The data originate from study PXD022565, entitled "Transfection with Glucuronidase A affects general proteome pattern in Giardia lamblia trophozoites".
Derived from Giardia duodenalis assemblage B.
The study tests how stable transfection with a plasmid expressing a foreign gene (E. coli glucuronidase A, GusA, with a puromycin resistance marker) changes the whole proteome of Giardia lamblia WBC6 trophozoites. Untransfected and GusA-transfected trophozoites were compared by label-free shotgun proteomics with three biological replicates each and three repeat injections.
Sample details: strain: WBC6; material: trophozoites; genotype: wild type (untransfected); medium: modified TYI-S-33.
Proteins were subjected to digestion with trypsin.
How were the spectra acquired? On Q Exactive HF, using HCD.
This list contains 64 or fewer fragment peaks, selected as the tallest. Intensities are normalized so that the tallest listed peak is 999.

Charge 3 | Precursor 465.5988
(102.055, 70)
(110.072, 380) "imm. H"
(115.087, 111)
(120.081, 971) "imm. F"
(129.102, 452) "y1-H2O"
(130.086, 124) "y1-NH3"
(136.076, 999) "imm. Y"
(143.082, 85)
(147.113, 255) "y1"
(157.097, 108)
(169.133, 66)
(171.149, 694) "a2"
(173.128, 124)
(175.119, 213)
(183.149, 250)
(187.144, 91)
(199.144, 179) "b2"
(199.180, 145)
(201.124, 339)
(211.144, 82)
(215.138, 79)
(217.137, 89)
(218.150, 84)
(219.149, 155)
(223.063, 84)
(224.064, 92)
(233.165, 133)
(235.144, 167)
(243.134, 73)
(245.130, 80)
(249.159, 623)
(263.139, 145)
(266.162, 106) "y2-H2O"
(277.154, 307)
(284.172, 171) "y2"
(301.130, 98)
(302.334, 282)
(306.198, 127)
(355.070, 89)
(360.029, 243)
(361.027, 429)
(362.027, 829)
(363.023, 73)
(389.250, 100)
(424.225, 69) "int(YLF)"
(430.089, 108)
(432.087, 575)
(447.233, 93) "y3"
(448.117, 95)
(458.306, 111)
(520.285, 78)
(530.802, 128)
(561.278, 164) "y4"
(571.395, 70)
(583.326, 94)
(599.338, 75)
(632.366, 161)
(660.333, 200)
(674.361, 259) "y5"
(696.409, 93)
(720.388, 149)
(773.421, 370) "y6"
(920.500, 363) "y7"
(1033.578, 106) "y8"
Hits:
#1 VVYLFVLNYHK: almost certain
Theoretical neutral mass: 1393.7758 Da
Precursor error: -0.9 ppm
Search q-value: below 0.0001
From protein: Beta adaptin (QR46_1580, A0A132NWF1)
Position in protein: 70-80
Order not shown by the fragments: none